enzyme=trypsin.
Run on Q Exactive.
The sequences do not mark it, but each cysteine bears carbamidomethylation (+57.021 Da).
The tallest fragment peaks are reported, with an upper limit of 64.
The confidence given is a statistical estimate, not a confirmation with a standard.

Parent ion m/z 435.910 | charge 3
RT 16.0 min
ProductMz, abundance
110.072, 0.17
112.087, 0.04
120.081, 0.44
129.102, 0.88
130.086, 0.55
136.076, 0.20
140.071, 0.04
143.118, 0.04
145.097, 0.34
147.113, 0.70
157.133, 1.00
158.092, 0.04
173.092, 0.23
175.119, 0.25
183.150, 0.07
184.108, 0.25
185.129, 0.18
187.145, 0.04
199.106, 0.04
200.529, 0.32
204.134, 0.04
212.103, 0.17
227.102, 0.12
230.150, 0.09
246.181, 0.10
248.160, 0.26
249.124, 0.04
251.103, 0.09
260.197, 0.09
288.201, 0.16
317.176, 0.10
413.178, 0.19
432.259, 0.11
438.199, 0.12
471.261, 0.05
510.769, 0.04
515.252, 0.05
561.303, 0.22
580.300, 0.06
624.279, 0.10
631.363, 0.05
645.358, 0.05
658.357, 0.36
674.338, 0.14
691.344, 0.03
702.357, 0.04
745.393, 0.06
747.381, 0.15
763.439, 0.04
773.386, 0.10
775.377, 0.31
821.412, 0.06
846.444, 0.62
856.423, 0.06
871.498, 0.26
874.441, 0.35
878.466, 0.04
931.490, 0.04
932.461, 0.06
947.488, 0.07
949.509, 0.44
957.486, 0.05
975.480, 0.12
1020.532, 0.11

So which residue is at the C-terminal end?
Lysine (K)

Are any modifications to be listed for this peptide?
Nope.

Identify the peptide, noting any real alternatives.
{"AITAADRPYVTK": "confident"}

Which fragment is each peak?
157.133 a(2)+; 129.102 y(1)-H2O+; 147.113 y(1)+; 130.086 y(1)-NH3+; 949.509 y(8)+; 248.160 y(2)+; 561.303 y(10)++; 136.076 immonium Y; 185.129 b(2)+; 1020.532 y(9)+; 230.150 y(2)-H2O+; 580.300 b(11)++; 931.490 y(8)-H2O+; 763.439 y(6)+; 878.466 y(7)+; 112.087 immonium R-NH3; 510.769 y(9)++

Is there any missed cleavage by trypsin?
Missed cleavages: none.

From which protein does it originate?
Spectrin alpha chain isoform X1 (551291, A0A7M7IGA1), residues 2375 to 2386.

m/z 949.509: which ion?
The peak at m/z 949.509 is assigned to y(8)+, which represents the last 8 residues (ADRPYVTK), charge 1+.